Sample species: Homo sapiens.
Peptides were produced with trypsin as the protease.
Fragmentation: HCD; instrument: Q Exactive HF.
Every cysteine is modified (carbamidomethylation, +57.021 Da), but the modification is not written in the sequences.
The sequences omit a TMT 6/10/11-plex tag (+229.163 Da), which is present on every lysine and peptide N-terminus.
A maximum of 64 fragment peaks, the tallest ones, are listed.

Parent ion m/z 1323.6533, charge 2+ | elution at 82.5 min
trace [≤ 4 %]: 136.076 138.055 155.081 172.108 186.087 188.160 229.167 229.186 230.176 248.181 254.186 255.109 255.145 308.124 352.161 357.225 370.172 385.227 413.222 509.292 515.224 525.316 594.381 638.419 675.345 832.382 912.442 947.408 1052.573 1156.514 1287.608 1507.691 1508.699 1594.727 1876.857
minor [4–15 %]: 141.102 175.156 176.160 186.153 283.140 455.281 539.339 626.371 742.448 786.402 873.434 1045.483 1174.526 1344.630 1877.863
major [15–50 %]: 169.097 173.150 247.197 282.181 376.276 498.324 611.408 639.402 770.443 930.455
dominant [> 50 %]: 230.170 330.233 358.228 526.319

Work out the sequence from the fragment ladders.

For the precursor at m/z 1323.6533 in charge state 2+, the neutral mass is 2645.292 Da.

Take water plus a proton (19.018) as the start and read the y series from the C-terminus:
y1 376.276: +357.258 = K(+229.16)
y2 539.339: +163.063 = Y
y3 626.371: +87.032 = S
y4 786.402: +160.031 = C(+57.02)
y5 873.434: +87.032 = S
y6 930.455: +57.021 = G
y7 1045.483: +115.028 = D
y8 1174.526: +129.043 = E
y9 1287.608: +113.082 = L/I
y10 1344.630: +57.022 = G
y11 1507.691: +163.061 = Y
y12 1594.727: +87.036 = S
y 1876.857: +282.130 = a stretch that the mass alone does not identify
From the end of the y ladder to the whole peptide (MH+): 769.44 = a stretch that the mass alone does not identify

b ladder as read from the N-terminus, with a proton (1.007) as the base:
b1 358.228: +357.221 = Q with the terminal +229.16
b2 455.281: +97.053 = P
b3 526.319: +71.038 = A
b4 639.402: +113.083 = L/I
b5 770.443: +131.041 = M
b 1052.573: +282.130 = a stretch that the mass alone does not identify

That gives QPALM(282.130 Da)SYGLEDGSCSYK; these steps do not settle the rest. Read L as L or I.

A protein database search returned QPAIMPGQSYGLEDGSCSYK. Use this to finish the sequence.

PGQ accounts for the 282.130 gap (calc. 282.133).
Calculated mass 2645.287 Da; observed 2645.292 Da.

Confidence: very strong, 99%
Identified fragments: immonium Y = 136.076; internal-PA-CO = 141.102; internal-PG = 155.081; internal-PA = 169.097; internal-GQ = 186.087; tag ion = 230.170; internal-PAI = 282.181; internal-PGQ = 283.140; internal-SYG = 308.124; a_1 = 330.233; b_1 = 358.228; internal-PGQS = 370.172; y_1 = 376.276; internal-PAIM = 413.222; b_2 = 455.281; a_3 = 498.324; b_3-NH3 = 509.292; b_3 = 526.319; y_2 = 539.339; a_4 = 611.408; y_3 = 626.371; b_4 = 639.402; a_5 = 742.448; b_5 = 770.443; y_4 = 786.402; y_5 = 873.434; y_6-H2O = 912.442; y_6 = 930.455; y_7 = 1045.483; b_8 = 1052.573; y_8-H2O = 1156.514; y_8 = 1174.526; y_9 = 1287.608; y_10 = 1344.630; y_11 = 1507.691; y_11 isotope = 1508.699; y_12 = 1594.727; y_15 = 1876.857; y_15 isotope = 1877.863